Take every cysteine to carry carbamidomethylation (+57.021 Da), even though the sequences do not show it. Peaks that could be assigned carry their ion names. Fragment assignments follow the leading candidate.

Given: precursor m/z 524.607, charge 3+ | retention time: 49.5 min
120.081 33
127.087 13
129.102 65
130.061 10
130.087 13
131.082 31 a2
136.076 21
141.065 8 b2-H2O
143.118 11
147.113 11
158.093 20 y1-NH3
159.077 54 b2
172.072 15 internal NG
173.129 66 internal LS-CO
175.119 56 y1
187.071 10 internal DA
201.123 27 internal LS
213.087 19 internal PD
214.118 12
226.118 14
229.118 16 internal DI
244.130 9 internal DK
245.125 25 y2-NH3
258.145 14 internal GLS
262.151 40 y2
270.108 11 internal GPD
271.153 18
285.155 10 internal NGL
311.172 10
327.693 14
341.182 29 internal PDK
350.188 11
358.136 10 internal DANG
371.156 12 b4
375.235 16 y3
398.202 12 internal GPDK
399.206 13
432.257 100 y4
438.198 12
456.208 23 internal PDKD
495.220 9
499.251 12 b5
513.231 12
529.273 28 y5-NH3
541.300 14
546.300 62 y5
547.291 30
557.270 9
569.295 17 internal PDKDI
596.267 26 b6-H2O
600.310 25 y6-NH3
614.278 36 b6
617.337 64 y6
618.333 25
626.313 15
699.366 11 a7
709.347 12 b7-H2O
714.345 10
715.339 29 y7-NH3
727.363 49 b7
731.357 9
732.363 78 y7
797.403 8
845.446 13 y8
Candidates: {"TGPDKDILDANGLSR": "99%"}
Modified residues: none | Calculated monoisotopic mass: 1570.7951 Da | Backbone bonds with an ion: 12 of 14 | Species: Treponema denticola | Neutral mass: 1570.799 Da | Order not fixed by the main ion series: T1-G2, P3-D4

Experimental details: Taxonomy: Treponema denticola ATCC 35405. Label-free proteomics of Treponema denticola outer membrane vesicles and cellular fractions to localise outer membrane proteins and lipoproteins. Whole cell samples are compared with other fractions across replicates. Protease: trypsin. For these measurements the instrument was Q Exactive and fragmentation was done by HCD.